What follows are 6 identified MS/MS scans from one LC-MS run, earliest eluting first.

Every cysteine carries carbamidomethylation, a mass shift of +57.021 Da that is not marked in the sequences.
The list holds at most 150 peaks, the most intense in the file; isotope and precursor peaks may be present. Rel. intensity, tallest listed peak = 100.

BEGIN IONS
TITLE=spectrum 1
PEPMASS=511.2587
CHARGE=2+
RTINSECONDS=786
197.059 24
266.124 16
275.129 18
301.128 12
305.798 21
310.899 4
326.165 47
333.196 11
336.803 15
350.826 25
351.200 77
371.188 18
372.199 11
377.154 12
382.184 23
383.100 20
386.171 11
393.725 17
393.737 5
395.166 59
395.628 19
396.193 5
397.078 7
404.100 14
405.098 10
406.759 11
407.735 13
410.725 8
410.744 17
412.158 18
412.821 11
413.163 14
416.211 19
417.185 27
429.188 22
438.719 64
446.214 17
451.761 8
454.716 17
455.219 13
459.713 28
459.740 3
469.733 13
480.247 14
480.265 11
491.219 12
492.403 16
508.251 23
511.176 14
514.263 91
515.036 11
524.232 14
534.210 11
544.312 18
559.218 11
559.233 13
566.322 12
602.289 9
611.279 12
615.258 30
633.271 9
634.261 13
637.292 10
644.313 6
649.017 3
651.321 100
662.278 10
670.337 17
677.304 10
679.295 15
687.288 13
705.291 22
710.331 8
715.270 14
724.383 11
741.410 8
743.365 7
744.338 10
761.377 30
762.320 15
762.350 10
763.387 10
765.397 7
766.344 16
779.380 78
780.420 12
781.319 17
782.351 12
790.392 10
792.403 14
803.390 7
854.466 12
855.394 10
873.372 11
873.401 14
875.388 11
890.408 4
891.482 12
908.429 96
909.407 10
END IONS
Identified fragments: 326.165 y5²⁺ | 351.200 y3 | 371.188 b3 | 377.154 internal EQH-H2O | 395.166 internal EQH | 429.188 internal QHY | 454.716 y7²⁺ | 455.219 y7²⁺ M+1 | 491.219 b4-NH3 | 508.251 b4 | 514.263 y4 | 651.321 y5 | 762.350 y6-NH3 | 779.380 y6 | 875.388 b7 | 890.408 y7-H2O | 908.429 y7
Interpretation: IEQHYFGK
Confidence in the match: near certain
Close rivals: n/a
Elemental formula: C48H68N12O13
Error: -0.0 ppm
Matched intensity: 37%
Organism: Bos taurus
Residues the ladder does not order: F6-G7

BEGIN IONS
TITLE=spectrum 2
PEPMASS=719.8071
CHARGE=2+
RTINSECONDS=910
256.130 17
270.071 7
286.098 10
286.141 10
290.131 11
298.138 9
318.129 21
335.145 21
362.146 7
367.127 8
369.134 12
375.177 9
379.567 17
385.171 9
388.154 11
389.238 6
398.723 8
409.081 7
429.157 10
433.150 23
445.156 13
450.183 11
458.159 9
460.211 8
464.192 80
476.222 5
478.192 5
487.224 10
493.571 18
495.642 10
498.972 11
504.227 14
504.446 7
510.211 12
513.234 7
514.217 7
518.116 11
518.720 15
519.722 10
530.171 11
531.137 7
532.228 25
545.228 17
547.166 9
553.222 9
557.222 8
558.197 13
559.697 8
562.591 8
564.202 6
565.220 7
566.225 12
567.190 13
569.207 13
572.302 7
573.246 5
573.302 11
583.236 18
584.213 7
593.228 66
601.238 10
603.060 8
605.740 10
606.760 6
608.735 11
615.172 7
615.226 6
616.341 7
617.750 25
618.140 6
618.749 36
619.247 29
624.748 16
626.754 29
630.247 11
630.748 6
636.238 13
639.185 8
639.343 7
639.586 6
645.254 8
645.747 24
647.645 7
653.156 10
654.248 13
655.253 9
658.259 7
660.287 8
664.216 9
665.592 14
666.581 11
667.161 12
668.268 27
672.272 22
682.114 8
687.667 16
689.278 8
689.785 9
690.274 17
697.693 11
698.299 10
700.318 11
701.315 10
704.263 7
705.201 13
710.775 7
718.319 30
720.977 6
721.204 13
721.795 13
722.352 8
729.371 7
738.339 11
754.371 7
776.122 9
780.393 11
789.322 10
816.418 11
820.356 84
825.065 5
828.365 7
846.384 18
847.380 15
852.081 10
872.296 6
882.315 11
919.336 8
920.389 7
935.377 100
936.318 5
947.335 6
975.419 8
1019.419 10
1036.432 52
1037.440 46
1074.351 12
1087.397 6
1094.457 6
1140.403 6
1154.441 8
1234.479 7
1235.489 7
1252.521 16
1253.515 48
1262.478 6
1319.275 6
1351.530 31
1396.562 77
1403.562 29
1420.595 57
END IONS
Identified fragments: 256.130 b3-H2O | 318.129 y2-NH3 | 335.145 y2 | 385.171 b4-H2O | 433.150 internal SETD | 464.192 y3 | 504.227 b5 | 510.211 y8-NH3²⁺ | 518.720 y8²⁺ | 583.236 y9²⁺ | 593.228 y4 | 601.238 b6-H2O | 617.750 y10-H2O²⁺ | 626.754 y10²⁺ | 700.318 b7-H2O | 704.263 y5-NH3 | 820.356 y6 | 828.365 b8-H2O | 846.384 b8 | 847.380 b8 M+1 | 935.377 y7 | 975.419 b9 | 1019.419 y8-NH3 | 1036.432 y8 | 1037.440 y8 M+1 | 1234.479 y10-H2O | 1235.489 y10-H2O M+1 | 1252.521 y10
Interpretation: SVSETDVQEECR
Confidence in the match: near certain
Close rivals: n/a
Elemental formula: C55H91N17O26S
Error: -3.2 ppm
Matched intensity: 34%
Organism: Bos taurus
Residues the ladder does not order: S1-V2, V7-Q8, C11-R12

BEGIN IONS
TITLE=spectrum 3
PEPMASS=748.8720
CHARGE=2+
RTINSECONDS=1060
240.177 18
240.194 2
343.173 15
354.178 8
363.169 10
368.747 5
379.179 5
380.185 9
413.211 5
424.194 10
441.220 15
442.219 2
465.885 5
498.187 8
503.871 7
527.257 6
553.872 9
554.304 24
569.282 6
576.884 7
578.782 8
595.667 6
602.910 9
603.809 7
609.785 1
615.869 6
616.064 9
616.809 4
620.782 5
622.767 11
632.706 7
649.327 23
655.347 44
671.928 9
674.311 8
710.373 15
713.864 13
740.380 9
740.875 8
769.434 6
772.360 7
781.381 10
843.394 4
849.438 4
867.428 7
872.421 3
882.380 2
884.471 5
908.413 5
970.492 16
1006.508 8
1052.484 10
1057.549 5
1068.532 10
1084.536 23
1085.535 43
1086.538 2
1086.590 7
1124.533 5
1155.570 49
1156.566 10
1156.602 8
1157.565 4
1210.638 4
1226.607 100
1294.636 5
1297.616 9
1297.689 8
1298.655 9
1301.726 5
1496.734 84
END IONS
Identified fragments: 413.211 b5 | 424.194 y3-NH3 | 441.220 y3 | 442.219 y3 M+1 | 527.257 b7 | 554.304 y4 | 569.282 y11-H2O²⁺ | 649.327 y13²⁺ | 655.347 y5 | 970.492 y8 | 1084.536 y10 | 1155.570 y11 | 1156.566 y11 M+1 | 1157.565 y11 M+2 | 1226.607 y12 | 1496.734 prec
Interpretation: AQAAAGGSDLTLHER
Confidence in the match: near certain
Close rivals: n/a
Elemental formula: C61H101N21O23
Error: -5.7 ppm
Matched intensity: 49%
Organism: Bos taurus
Residues the ladder does not order: A1-Q2, S8-L10, H13-R15

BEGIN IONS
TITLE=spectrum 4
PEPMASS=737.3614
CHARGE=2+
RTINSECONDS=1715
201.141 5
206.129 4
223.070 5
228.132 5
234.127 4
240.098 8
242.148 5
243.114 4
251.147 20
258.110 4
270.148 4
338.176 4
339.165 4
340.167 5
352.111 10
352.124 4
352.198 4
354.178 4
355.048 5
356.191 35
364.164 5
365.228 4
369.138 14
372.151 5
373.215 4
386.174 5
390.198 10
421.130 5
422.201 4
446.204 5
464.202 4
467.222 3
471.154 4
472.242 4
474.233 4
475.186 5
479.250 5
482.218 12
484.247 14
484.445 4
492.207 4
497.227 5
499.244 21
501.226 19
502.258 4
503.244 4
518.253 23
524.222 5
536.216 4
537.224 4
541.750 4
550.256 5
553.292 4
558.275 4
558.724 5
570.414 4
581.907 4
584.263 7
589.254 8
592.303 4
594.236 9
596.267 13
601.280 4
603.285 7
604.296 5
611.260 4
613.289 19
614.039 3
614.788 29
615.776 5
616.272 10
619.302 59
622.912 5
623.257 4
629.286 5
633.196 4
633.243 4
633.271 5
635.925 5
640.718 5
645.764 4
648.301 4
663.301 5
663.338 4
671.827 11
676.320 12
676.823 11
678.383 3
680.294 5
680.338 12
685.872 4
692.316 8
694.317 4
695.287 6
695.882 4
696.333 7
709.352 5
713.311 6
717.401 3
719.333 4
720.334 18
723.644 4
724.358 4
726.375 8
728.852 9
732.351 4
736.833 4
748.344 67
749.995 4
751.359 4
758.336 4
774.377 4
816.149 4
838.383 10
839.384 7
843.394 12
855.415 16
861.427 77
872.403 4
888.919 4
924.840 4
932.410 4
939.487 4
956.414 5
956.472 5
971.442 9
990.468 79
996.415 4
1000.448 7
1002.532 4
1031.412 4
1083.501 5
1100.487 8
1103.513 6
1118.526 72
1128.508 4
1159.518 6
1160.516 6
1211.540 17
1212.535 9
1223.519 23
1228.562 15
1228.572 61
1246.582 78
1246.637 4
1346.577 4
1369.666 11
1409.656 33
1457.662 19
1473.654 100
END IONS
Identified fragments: 228.132 b2 | 242.148 internal LQ | 338.176 b3-H2O | 339.165 b3-NH3 | 356.191 b3 | 372.151 internal QNE | 390.198 y3 | 467.222 b4-NH3 | 484.247 b4 | 501.226 y4-NH3 | 518.253 y4 | 596.267 b5-NH3 | 613.289 b5 | 614.788 y10-H2O²⁺ | 619.302 y5 | 671.827 y11-NH3²⁺ | 680.338 y11²⁺ | 709.352 b6-NH3 | 726.375 b6 | 728.852 prec-NH3²⁺ | 748.344 y6 | 838.383 b7-NH3 | 839.384 b7-NH3 M+1 | 855.415 b7 | 861.427 y7 | 956.472 b8 | 990.468 y8 | 1118.526 y9 | 1228.572 y10-H2O | 1246.582 y10
Interpretation: NLQQELETQNEK
Confidence in the match: near certain
Close rivals: n/a
Elemental formula: C60H100N18O25
Error: -1.7 ppm
Matched intensity: 48%
Organism: Bos taurus
Residues the ladder does not order: N10-K12

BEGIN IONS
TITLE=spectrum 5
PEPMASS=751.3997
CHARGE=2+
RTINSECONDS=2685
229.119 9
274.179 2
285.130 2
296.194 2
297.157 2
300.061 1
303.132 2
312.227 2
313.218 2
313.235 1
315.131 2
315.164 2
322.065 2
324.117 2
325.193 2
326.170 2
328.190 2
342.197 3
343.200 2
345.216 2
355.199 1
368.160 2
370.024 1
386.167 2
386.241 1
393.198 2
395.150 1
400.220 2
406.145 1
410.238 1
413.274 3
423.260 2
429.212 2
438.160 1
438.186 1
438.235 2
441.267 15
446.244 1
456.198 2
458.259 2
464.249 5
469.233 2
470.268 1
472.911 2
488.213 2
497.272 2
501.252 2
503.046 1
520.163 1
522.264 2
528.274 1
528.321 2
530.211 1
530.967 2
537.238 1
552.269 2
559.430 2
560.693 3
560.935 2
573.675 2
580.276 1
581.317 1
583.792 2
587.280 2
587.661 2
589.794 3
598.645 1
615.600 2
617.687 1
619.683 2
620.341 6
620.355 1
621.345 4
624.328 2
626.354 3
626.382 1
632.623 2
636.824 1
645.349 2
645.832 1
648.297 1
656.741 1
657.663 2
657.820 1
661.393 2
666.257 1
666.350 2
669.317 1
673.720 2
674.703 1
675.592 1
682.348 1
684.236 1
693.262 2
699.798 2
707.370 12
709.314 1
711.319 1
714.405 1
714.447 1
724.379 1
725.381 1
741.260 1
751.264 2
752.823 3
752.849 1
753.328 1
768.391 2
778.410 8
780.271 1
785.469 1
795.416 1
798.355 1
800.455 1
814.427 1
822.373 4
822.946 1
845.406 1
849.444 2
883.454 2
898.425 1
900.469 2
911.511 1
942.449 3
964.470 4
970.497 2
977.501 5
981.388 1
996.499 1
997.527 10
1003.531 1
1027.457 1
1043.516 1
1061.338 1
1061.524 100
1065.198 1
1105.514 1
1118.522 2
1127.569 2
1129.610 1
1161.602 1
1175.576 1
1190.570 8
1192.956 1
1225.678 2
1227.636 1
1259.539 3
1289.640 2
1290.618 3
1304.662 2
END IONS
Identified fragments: 312.227 b3 | 315.164 internal ASGV | 326.170 internal VEP | 413.274 a4 | 423.260 b4-H2O | 441.267 b4 | 446.244 y4-H2O | 464.249 y4 | 522.264 y11-H2O²⁺ | 587.280 y12-NH3²⁺ | 620.341 y6 | 621.345 y6 M+1 | 707.370 y7 | 724.379 b7 | 778.410 y8 | 795.416 b8 | 849.444 y9 | 900.469 y10-CH4SO | 964.470 y10 | 997.527 y11-CH4SO | 1043.516 y11-H2O | 1061.524 y11 | 1190.570 y12 | 1289.640 y13
Interpretation: VLVEPDAASGVAVM(ox)K
Confidence in the match: near certain
Close rivals: n/a
Elemental formula: C65H112N16O22S
Error: -0.6 ppm
Matched intensity: 48%
Residues the ladder does not order: V1-L2, G10-V11, A12-K15

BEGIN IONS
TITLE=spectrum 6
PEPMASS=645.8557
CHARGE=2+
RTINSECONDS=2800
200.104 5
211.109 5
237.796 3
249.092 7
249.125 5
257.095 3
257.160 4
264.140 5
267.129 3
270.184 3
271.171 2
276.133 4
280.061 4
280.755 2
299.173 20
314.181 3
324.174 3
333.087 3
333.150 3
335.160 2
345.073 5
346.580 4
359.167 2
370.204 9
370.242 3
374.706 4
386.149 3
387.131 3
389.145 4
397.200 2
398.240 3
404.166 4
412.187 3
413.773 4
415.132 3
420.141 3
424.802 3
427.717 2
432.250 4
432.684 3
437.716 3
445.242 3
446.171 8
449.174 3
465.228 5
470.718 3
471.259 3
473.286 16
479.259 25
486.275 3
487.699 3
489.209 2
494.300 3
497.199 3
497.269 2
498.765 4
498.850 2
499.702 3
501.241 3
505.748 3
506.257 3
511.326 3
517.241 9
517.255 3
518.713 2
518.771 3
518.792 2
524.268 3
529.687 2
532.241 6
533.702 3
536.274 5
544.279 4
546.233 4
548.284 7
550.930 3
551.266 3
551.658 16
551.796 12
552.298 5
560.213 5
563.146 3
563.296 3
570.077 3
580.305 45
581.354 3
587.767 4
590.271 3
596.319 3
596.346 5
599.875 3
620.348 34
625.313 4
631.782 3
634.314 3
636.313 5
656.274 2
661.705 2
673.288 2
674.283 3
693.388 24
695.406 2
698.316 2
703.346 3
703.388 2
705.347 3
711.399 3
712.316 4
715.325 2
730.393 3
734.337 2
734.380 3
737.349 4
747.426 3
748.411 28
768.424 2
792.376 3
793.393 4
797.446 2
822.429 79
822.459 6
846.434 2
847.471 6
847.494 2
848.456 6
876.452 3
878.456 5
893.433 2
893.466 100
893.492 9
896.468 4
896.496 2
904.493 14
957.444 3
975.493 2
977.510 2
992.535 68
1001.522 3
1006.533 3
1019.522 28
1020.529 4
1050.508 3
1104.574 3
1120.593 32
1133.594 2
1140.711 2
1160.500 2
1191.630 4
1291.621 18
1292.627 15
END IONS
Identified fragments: 257.160 y2-H2O | 271.171 a3 | 299.173 b3 | 314.181 y3-H2O | 370.204 internal AQVA | 370.242 a4 | 398.240 b4 | 479.259 y4 | 551.796 y10-H2O²⁺ | 552.298 y10-H2O²⁺ M+1 | 580.305 y5 | 596.319 y11²⁺ | 693.388 y6 | 711.399 b7 | 822.429 y7 | 893.466 y8 | 992.535 y9 | 1120.593 y10 | 1191.630 y11
Interpretation: VAQVAEITFGQK
Confidence in the match: near certain
Close rivals: n/a
Elemental formula: C58H95N15O18
Error: -0.9 ppm
Matched intensity: 43%
Organism: Bos taurus
Residues the ladder does not order: F9-K12
Likely interfering peptide: ICDGVQFGAGIR (2+), giving 389.145 b3 | 446.171 b4 | 620.348 y6 | 748.411 y7 | 847.471 y8 | 904.493 y9 | 1019.522 y10

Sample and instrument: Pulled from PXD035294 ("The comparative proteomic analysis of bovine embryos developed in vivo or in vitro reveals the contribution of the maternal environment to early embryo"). Material from Bos taurus was analysed. The study compares the proteome of bovine embryos developed in vivo (recovered from superovulated, inseminated donors) with embryos produced in vitro, to assess the maternal contribution to early development. Pools of 4 grade-1 embryos at five stages (4-6 cell, 8-12 cell, morula, compact morula, blastocyst) were analysed by label-free quantitative nanoLC-MS/MS, with 3-4 pools per origin and stage. The protein sample was treated with trypsin for digestion. Run on timsTOF.